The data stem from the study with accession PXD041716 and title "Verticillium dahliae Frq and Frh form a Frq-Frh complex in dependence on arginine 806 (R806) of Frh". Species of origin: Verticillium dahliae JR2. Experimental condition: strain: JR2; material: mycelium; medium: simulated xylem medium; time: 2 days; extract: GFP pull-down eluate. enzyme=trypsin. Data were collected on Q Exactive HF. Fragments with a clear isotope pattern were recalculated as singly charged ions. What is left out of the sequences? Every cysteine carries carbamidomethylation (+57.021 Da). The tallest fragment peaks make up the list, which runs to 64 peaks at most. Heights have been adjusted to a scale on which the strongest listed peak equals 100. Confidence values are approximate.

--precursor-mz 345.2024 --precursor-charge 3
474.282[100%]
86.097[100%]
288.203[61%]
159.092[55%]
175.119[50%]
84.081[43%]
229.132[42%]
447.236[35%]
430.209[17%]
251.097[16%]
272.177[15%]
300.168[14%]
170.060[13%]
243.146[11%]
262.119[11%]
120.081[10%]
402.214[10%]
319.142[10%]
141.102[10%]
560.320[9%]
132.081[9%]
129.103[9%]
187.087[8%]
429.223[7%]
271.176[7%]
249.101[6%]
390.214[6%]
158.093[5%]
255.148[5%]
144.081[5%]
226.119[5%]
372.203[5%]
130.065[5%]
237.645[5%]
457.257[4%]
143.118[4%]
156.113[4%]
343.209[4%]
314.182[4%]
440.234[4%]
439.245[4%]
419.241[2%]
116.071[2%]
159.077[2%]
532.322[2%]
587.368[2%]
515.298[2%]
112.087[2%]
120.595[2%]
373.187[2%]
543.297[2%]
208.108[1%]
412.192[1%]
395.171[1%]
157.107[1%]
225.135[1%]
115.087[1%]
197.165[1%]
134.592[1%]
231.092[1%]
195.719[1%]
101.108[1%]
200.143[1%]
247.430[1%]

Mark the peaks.
y1 +R 175.12, y2 +I 288.20, y3 +W 474.28, y3^2+ 237.65, y4 +I 587.37, b2 +KN 243.15, b3 +F 390.21, b4 +G 447.24, b5 +I 560.32, y1-H2O 157.11, y1-NH3 158.09, y2-NH3 271.18, y3-NH3 457.26, y3-NH3^2+ 229.13, y5-NH3^2+ 314.18, b2-H2O 225.14, b2-NH3 226.12, b3-H2O 372.20, b3-NH3 373.19, b4-H2O 429.22, b4-NH3 430.21, b5-NH3 543.30, a1 101.11, a4 419.24, a5 532.32, internal NF 262.12, internal IW-CO 272.18, internal IW 300.17, internal NFG 319.14, K-NH3 immonium 84.08, L/I immonium 86.10, R-NH3 immonium 112.09, F immonium 120.08, W immonium 159.09

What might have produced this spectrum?
KNFGIWIR
Probability correct: 99%

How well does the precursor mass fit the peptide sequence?
Theory gives m/z 345.2029; the error is then -1.5 ppm.

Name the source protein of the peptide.
Large ribosomal subunit protein eL20 domain-containing protein (VDGE_01079, A0A444SA38), residues 114 to 121 (not unique: other genes encoding it, 1).